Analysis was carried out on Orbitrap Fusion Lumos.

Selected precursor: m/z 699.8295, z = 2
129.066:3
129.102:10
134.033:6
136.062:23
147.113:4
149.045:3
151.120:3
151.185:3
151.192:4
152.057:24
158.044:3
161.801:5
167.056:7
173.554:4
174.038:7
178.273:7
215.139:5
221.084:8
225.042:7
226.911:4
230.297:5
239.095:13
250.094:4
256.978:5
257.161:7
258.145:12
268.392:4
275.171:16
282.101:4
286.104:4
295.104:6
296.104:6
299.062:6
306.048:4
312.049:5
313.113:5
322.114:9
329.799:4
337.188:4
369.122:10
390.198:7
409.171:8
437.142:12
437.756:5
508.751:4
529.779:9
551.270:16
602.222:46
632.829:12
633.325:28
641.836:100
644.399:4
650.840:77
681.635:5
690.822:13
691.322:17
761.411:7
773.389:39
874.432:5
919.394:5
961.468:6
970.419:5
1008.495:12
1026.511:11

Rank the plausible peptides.
EIS[Phospho]DIKKDDQK
Certainty: 0.99

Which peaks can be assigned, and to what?
y1-H2O (129.102) | y1 (147.113) | a2 (215.139) | y2-H2O (257.161) | y2-NH3 (258.145) | y2 (275.171) | y3 (390.198) | y7++ (437.756) | y9-H3PO4++ (529.779) | y5 (633.325) | prec-H3PO4++ (650.840) | prec-H2O++ (690.822) | prec-NH3++ (691.322) | y6 (761.411) | b9-H3PO4 (1026.511)

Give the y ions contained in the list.
y1, y2, y3, y5, y6 and y7.